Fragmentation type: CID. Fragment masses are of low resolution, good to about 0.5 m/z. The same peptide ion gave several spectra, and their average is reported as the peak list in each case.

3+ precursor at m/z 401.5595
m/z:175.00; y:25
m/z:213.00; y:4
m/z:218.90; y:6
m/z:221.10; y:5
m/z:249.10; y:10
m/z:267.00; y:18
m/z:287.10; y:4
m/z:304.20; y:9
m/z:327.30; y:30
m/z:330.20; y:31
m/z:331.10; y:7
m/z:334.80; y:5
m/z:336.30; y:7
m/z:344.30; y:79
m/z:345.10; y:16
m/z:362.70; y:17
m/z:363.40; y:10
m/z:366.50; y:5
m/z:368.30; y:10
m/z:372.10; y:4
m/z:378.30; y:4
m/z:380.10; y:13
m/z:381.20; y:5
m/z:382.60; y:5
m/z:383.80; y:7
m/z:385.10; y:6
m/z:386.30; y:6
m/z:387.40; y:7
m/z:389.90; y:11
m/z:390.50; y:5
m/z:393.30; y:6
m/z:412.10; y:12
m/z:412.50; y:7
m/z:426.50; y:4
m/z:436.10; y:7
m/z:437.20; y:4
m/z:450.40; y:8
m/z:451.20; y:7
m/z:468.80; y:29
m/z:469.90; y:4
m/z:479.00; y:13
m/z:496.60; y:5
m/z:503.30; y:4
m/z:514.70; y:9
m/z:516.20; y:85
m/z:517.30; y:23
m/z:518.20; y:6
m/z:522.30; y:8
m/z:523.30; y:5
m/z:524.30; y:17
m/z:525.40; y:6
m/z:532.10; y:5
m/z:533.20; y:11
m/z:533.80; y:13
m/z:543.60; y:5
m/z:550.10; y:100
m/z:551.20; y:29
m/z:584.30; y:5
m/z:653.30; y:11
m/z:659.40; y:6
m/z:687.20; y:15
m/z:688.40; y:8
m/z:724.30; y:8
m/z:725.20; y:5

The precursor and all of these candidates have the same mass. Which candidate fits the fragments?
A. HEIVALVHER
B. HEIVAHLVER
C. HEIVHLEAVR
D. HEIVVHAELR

The answer is B, HEIVAHLVER.

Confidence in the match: 99%
Fragment matches: 175.00 y(1)+, 267.00 b(2)+, 304.20 y(2)+, 327.30 y(5)++, 344.30 b(6)++, 362.70 y(6)++, 380.10 b(3)+, 385.10 y(3)-H2O+, 412.10 y(7)++, 450.40 b(8)++, 468.80 y(8)++, 514.70 b(9)++, 516.20 y(4)+, 517.30 y(4)+ M+1, 524.30 y(9)-H2O++, 533.80 y(9)++, 550.10 b(5)+, 551.20 b(5)+ M+1, 653.30 y(5)+, 687.20 b(6)+, 724.30 y(6)+